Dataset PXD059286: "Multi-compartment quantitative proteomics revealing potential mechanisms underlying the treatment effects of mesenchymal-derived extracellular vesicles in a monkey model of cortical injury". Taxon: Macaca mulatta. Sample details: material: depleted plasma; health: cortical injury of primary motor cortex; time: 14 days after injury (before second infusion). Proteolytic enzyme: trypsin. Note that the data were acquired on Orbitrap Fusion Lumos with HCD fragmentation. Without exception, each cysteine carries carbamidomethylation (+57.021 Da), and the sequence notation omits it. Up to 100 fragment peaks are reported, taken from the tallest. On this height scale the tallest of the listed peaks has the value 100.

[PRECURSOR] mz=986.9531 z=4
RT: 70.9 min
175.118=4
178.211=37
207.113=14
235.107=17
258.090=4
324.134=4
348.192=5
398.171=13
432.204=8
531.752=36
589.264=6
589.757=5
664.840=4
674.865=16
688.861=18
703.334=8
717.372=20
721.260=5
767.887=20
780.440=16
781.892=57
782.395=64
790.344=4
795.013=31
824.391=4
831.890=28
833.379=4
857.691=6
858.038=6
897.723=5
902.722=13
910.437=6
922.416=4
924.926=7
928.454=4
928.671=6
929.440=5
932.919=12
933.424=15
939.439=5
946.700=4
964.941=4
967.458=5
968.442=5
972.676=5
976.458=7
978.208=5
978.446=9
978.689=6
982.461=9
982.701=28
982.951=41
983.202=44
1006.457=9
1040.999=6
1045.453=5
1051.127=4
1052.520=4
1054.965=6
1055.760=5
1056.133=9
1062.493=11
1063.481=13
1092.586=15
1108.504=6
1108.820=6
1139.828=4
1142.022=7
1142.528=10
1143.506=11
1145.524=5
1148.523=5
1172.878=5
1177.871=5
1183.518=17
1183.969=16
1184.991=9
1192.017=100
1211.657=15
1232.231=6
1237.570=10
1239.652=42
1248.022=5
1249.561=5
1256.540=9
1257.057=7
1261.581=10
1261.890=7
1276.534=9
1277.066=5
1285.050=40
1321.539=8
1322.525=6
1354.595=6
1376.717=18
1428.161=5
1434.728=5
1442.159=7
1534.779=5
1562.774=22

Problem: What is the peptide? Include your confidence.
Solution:
#1 YAYLLRPSQFHGEPCNFSDKEVEDCVTNRPCR (confidence 99%)

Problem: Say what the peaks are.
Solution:
ion	m/z
y(19)^2	1192.02
b(13)^2+i	782.40
b(13)^2	781.89
precursor-NH3^4+2i	983.20
b(10)	1239.65
precursor-NH3^4+i	982.95
y(21)^2	1285.05
y(8)^2	531.75
y(19)^3	795.01
y(13)^2	831.89
precursor-NH3^4	982.70
b(13)	1562.77
b(12)^2	717.37
b(11)	1376.72
b(11)^2	688.86
b(2)	235.11
b(6)	780.44
a(10)	1211.66
b(9)	1092.59
y(15)^2+i	933.42
a(2)	207.11
y(17)^2	1063.48
y(22)^3	902.72
b(3)	398.17
y(15)^2	932.92
y(8)	1062.49
b(19)^2+i	1142.53
b(21)-H2O^2	1261.58
y(30)^3	1237.57
y(21)-NH3^2	1276.53
y(20)^2	1256.54
precursor-H2O^4	982.46
y(16)^2	1006.46
y(3)	432.20
b(24)^2	1442.16
b(19)^2	1142.02
y(9)^2	589.26
y(17)-NH3^2	1054.97
b(15)^2	910.44
b(17)^2	1041.00
b(16)^2	967.46
y(20)-NH3^2	1248.02
a(13)	1534.78
int(AYL)	348.19
int(PCNFSD)	721.26
y(28)^3	1145.52
int(PC)	258.09
y(1)	175.12

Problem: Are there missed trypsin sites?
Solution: No cut occurred after K20, so the count is 1.